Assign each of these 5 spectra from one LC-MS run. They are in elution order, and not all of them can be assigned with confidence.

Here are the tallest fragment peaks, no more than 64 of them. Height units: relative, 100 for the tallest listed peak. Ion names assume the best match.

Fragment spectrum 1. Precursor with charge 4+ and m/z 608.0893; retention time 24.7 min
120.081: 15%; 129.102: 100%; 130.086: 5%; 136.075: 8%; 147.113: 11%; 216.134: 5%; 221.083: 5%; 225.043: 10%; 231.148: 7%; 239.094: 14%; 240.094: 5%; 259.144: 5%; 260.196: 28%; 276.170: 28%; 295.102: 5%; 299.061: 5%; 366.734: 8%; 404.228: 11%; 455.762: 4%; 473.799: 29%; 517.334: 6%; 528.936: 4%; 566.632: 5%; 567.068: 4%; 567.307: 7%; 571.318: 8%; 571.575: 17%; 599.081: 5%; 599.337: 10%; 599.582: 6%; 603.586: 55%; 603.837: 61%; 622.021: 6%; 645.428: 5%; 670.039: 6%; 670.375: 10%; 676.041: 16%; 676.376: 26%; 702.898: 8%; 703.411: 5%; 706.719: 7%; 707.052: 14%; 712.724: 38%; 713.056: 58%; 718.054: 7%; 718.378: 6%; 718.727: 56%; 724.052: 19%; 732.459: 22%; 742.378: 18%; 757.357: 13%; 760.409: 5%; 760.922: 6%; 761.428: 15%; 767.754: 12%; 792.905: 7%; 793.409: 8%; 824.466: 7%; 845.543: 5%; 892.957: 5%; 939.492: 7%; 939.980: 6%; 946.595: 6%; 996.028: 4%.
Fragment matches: y1 (147.113), y2 (260.196), y4 (517.334), y5 (645.428), y6 (732.459), y6++ (366.734), y7 (845.543), y8 (946.595), y8++ (473.799), y12++ (702.898), y14++ (824.466), y17+++ (676.041), y18+++ (718.727), y19+++ (761.428), y19++++ (571.318), b2 (276.170), b3 (404.228), b7++ (455.762), b12++ (742.378), b13++ (792.905), b13+++ (528.936), b14+++ (566.632), b15++ (892.957), b18+++ (724.052), y1-H2O (129.102), y1-NH3 (130.086), b2-NH3 (259.144), precursor-H2O++++ (603.586), precursor-NH3++++ (603.837), SK internal (216.134), F immonium (120.081), Y immonium (136.075), y17+++ M+1 (676.376), b13++ M+1 (793.409)
Possible sequences: {"FKQYSKKDKNTDTLSKKELK": "secure"}
Modified residues: none; Precursor error: -1.8 ppm; Bond coverage: 13 of 19; Measured neutral mass: 2428.328 Da

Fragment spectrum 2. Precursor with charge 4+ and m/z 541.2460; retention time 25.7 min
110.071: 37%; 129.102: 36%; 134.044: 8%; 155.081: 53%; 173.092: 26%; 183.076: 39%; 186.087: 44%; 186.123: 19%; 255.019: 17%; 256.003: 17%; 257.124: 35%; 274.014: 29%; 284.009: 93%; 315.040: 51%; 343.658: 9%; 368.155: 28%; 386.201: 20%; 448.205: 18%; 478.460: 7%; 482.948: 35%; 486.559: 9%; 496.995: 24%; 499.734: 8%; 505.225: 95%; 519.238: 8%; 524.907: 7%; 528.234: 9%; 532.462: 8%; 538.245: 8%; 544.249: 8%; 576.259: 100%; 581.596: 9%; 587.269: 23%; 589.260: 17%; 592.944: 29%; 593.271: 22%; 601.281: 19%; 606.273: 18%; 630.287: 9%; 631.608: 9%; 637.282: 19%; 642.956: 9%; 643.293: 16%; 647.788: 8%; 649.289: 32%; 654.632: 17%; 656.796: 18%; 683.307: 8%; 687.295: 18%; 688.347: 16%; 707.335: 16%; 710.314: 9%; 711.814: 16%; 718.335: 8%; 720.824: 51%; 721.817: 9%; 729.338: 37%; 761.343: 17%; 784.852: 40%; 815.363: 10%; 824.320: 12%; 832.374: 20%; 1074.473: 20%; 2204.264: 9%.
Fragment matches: y1 (134.044), y4 (448.205), y5 (505.225), y6 (576.259), y8 (761.343), y9 (832.374), y14++ (718.335), y15+++ (524.907), y16++ (815.363), y17+++ (592.944), y19+++ (654.632), y7-NH3 (687.295), y7-H2O++ (343.658), b2-H2O (183.076), b4-H2O (368.155), b8-H2O (824.320), b10-H2O (1074.473), b11-H2O++ (606.273), b12-H2O++ (656.796), b14-H2O++ (720.824), b15-H2O++ (784.852), a2 (173.092), GQ internal (186.087), GK internal (186.123), AGQ internal (257.124), AGKE internal (386.201), H immonium (110.071)
Possible sequences: {"EAGQFGHDIHHTAGQAGKEGD": "secure"}
Modified residues: none; Precursor error: -1.1 ppm; Bond coverage: 11 of 20; Measured neutral mass: 2160.955 Da

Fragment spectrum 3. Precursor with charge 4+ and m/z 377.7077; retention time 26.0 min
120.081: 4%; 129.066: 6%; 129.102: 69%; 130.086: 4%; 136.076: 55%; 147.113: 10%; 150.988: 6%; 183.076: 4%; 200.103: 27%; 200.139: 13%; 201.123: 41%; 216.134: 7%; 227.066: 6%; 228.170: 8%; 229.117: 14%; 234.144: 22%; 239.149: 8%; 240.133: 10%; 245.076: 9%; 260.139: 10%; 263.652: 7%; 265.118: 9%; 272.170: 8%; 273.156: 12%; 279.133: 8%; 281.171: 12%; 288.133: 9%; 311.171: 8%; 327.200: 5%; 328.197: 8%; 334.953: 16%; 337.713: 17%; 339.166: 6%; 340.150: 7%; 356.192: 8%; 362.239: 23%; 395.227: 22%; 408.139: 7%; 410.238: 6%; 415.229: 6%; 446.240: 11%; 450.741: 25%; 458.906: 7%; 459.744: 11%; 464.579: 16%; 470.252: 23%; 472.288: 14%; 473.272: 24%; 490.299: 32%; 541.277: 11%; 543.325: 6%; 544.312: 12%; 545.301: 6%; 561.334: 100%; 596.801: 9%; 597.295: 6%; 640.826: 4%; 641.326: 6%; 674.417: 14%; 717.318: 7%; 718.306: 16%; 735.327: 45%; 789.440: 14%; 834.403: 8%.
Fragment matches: y1 (147.113), y2 (234.144), y3 (362.239), y4 (490.299), y5 (561.334), y5++ (281.171), y6 (674.417), y6++ (337.713), y7 (789.440), y7++ (395.227), y8++ (459.744), y9++ (541.277), y11++ (640.826), y12+++ (470.252), b2 (228.170), b7 (834.403), y1-H2O (129.102), y1-NH3 (130.086), y2-H2O (216.134), y4-H2O (472.288), y4-NH3 (473.272), y5-H2O (543.325), y5-NH3 (544.312), y8-H2O++ (450.741), y10-NH3++ (596.801), b4-NH3 (410.238), AQ internal (200.103), KA internal (200.139), DI-CO internal (201.123), ED-H2O internal (227.066), DI internal (229.117), ED internal (245.076), KAQ internal (328.197), YED internal (408.139), AQKS internal (415.229), Y immonium (136.076)
Possible sequences: {"VKAQYEDIAQKSK": "secure"}
Modified residues: none; Precursor error: -1.7 ppm; Bond coverage: 11 of 12; Measured neutral mass: 1506.802 Da

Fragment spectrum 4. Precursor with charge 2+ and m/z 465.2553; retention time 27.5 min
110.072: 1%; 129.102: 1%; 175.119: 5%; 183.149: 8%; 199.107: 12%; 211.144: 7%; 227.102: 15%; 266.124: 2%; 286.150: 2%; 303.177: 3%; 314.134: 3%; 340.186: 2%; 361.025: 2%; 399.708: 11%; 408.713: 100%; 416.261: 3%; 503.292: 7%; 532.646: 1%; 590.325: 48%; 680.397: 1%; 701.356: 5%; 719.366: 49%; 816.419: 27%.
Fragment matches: y1 (175.119), y2 (303.177), y3 (416.261), y4 (503.292), y5 (590.325), y6 (719.366), y7 (816.419), y7++ (408.713), b2 (211.144), b3 (340.186), y2-NH3 (286.150), y6-H2O (701.356), y7-H2O++ (399.708), a2 (183.149), PE-CO internal (199.107), PE internal (227.102), PES internal (314.134)
Possible sequences: {"LPESSLQR": "secure"}
Modified residues: none; Precursor error: -1.9 ppm; Bond coverage: 7 of 7; Measured neutral mass: 928.496 Da

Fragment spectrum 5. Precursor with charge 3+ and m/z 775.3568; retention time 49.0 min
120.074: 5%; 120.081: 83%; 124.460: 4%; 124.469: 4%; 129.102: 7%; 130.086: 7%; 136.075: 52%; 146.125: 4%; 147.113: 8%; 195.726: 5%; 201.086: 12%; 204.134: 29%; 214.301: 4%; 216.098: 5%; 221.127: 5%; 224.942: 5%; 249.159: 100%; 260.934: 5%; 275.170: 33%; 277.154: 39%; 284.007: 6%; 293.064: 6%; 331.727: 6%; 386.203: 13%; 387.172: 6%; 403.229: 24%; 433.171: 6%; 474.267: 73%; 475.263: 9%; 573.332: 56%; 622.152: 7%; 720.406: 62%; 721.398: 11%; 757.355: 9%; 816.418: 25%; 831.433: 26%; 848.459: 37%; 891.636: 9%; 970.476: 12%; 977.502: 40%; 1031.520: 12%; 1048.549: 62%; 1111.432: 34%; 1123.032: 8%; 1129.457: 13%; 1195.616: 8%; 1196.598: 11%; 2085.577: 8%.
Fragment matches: y1 (147.113), y2 (204.134), y3 (275.170), y4 (403.229), y5 (474.267), y6 (573.332), y7 (720.406), y8 (848.459), y9 (977.502), y10 (1048.549), y11 (1195.616), b2 (277.154), b10 (1129.457), y1-H2O (129.102), y1-NH3 (130.086), y4-NH3 (386.203), y8-NH3 (831.433), y10-NH3 (1031.520), b10-H2O (1111.432), a2 (249.159), AE internal (201.086), F immonium (120.081), Y immonium (136.075)
Possible sequences: {"YIAGTM[+15.9949]EDMTFAEQFVAQAGK": "favoured", "YIAGTMEDM[+15.9949]TFAEQFVAQAGK": "outside chance"}
The fragments leave the site open.
Measured neutral mass: 2323.049 Da

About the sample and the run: The sample is from Homo sapiens. Ion dissociation was performed by HCD.